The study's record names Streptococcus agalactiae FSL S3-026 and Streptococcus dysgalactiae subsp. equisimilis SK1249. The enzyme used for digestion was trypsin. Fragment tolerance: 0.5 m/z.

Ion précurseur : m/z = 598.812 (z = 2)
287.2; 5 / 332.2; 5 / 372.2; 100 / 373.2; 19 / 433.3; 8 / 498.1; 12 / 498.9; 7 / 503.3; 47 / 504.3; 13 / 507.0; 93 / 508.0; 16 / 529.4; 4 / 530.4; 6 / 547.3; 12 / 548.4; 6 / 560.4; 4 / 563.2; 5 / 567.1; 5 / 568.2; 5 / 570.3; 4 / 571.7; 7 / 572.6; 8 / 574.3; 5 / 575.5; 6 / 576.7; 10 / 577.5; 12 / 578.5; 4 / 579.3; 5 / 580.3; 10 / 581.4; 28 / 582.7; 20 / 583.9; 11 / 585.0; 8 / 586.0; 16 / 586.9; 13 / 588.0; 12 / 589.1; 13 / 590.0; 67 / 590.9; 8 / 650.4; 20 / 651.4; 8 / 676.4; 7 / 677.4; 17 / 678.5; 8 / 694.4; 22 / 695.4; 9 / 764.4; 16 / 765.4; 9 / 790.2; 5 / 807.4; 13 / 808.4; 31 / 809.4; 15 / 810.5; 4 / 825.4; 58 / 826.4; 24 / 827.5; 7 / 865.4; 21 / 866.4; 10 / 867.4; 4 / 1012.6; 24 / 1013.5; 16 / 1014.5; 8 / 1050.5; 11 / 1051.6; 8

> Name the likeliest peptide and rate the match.
LAFTNFMPQK [confident]

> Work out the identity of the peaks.
b3 332.2
y3 372.2
y3 isotope 373.2
b4 433.3
y4 503.3
y4 isotope 504.3
y8++ 507.0
b5-H2O 529.4
b5-NH3 530.4
b5 547.3
parent-H2O++ 590.0
y5 650.4
y5 isotope 651.4
b6-H2O 676.4
b6-NH3 677.4
b6-NH3 isotope 678.5
b6 694.4
b6 isotope 695.4
y6 764.4
y6 isotope 765.4
b7-H2O 807.4
b7-NH3 808.4
b7-NH3 isotope 809.4
b7 825.4
b7 isotope 826.4
y7 865.4
y7 isotope 866.4
y8 1012.6
y8 isotope 1013.5
b9 1050.5
b9 isotope 1051.6

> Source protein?
Oligopeptide ABC transporter, periplasmic oligopeptide-binding protein OppA (TC 3.A.1.5.1) (oppA, A0AB38VKJ5, Streptococcus agalactiae), residues 186 to 195 (not unique: other genes encoding it, 3).